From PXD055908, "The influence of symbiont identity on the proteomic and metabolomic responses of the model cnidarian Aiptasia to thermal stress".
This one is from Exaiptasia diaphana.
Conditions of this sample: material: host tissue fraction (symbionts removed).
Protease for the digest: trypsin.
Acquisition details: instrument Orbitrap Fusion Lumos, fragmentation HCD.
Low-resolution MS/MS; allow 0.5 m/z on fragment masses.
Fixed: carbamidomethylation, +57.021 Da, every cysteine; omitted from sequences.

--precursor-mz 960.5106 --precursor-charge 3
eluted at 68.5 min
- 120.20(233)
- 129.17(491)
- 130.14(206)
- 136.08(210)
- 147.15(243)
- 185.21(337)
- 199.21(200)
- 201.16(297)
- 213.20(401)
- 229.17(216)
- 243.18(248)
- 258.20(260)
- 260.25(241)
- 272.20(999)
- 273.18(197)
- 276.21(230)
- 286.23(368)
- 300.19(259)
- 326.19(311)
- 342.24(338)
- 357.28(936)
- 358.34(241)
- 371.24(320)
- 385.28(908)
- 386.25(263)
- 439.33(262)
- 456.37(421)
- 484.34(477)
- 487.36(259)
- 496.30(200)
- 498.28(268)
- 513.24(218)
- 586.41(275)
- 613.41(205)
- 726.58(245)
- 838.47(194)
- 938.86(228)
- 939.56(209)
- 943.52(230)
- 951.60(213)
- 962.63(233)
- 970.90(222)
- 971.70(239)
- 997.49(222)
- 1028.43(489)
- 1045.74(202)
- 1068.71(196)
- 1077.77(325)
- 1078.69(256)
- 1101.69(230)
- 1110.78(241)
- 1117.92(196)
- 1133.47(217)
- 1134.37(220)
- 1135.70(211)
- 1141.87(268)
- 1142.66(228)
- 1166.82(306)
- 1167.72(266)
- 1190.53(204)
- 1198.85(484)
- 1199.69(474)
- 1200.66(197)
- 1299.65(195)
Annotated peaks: a2 or y1-H2O = 129.17, y1 = 147.15, y2-NH3 = 243.18, y2 = 260.25, b3 = 272.20, a4 = 357.28, b4 = 385.28, b4 isotope = 386.25, a5 = 456.37, b5 = 484.34, y4 = 487.36, y5 = 586.41, b7 = 726.58, b9 = 939.56, y18++ = 1028.43, y19-H2O++ = 1068.71, y19++ = 1077.77, y21++ = 1198.85, y10 = 1199.69, y10 isotope = 1200.66
Possible identities:
1. VGDIVIEVNGQNVETLTHM[Oxidation]EVVNLIK (90%)
Modified residues: oxidation on M19
Theoretical neutral mass: 2878.5110 Da
Matched intensity: 44%
Bond coverage: 11 of 25
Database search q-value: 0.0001
Organism: Exaiptasia diaphana
Neutral mass: 2878.510 Da
Residues the ladder does not order: V1-D3, I6-E7, G10-L16, T17-V21, N23-L24